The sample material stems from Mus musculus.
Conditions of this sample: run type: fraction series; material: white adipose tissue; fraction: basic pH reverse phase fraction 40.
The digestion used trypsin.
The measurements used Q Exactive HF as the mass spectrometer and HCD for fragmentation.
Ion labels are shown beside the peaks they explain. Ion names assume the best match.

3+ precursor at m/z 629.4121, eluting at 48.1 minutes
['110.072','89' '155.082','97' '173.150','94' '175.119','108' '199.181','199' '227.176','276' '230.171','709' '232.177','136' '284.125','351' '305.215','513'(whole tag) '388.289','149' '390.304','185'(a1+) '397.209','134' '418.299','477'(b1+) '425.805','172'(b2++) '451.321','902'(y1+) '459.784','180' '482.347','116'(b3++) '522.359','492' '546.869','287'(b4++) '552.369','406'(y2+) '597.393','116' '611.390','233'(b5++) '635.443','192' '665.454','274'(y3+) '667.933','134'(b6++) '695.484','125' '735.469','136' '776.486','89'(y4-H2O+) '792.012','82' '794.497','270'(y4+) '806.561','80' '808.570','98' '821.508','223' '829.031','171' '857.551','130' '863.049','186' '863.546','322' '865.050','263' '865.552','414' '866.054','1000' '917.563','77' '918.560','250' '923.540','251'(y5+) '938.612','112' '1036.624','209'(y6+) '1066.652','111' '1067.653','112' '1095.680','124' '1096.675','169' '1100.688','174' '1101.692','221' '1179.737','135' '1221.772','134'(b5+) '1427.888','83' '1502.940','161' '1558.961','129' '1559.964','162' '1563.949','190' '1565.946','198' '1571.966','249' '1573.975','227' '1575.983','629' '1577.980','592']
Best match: [+304.2071]-LK[+304.2071]LEELTK[+304.2071] (very high, 99%)
Modified residues: a TMTpro tag on the N-terminus, a TMTpro tag on K2 and a TMTpro tag on K8; Molecular formula: C68[13C]21H155N13[15N]6O23; Mass error: +4.0 ppm; Explained intensity: 30%; Bonds covered: 7 of 7; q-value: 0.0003; Organism: Mus musculus; Stretches of unproven order: none